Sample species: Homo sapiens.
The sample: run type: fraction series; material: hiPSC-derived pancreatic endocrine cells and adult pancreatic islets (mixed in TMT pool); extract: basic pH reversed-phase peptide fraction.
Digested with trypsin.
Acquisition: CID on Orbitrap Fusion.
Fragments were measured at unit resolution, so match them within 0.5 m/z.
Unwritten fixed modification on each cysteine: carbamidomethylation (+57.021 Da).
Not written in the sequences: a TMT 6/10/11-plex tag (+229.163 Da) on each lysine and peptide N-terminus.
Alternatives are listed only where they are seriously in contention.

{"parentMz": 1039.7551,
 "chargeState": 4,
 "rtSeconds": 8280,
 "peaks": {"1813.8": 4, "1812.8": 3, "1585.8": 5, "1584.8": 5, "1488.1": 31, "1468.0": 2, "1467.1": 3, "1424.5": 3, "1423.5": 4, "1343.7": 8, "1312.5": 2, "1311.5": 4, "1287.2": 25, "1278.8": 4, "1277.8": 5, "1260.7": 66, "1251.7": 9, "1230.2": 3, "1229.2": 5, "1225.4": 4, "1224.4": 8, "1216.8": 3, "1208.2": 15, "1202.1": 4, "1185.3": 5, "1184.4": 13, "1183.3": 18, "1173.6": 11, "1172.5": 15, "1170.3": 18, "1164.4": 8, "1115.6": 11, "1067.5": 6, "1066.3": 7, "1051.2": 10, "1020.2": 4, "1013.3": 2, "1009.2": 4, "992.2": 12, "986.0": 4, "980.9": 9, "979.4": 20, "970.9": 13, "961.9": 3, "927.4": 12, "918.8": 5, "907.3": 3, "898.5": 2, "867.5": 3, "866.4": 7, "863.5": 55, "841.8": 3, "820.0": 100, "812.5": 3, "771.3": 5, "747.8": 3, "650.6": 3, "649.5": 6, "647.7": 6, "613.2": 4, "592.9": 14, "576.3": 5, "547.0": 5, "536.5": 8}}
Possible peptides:
1) VGYTTDISGTSCIDLDECSQSPKPCNYICK: 99%
Theoretical neutral mass: 4154.9877 Da
Precursor mass error: +0.9 ppm
Explained intensity: 45%
Residues the ladder does not order: V1-D6, G9-T10, C12-D14, D16-C18, S21-K23, P24-N26, Y27-K30
Annotated peaks: y4 (812.5) | y16(3+) (820.0) | y10(2+) (863.5) | b6 (866.4) | b6 13C (867.5) | y11(2+) (927.4) | y12(2+) (970.9) | b7 (979.4) | b8 (1066.3) | b8 13C (1067.5) | y15(2+) (1172.5) | y7 (1183.3) | y7 13C (1184.4) | b10 (1224.4) | b10 13C (1225.4) | y16(2+) (1229.2) | b11 (1311.5) | b11 13C (1312.5) | b15 (1812.8) | b15 13C (1813.8)